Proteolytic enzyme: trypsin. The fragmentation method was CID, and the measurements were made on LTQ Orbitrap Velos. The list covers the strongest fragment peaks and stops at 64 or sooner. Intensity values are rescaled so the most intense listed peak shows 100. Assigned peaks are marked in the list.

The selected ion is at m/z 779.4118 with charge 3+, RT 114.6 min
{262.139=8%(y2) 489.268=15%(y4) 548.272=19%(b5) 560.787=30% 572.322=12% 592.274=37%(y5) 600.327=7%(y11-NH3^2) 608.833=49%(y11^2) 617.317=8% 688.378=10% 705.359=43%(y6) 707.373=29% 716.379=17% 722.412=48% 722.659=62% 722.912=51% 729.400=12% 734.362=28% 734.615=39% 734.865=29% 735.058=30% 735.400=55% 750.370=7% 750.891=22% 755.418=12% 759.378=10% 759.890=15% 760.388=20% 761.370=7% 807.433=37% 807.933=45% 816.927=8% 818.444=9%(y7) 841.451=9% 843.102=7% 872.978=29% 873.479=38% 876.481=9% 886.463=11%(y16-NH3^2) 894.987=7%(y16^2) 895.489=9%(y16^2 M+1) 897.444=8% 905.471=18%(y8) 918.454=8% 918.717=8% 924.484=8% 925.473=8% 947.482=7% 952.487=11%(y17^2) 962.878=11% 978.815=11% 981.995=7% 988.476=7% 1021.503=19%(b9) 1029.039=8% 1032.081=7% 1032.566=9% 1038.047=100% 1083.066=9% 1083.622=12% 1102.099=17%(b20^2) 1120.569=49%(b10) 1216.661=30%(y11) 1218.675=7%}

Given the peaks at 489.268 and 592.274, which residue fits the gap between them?
Taking the difference yields 103.006, in agreement with cysteine (C), residue mass 103.009.

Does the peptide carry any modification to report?
No, none.

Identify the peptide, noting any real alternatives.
{"TAFLDPFTQVPTLSLICNIKD": 0.99}

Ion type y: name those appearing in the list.
y2, y4, y5, y6, y7, y8, y11, y16 and y17.

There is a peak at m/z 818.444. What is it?
mz=818.444; ion=y7; description=the last 7 residues (LICNIKD), charge 1+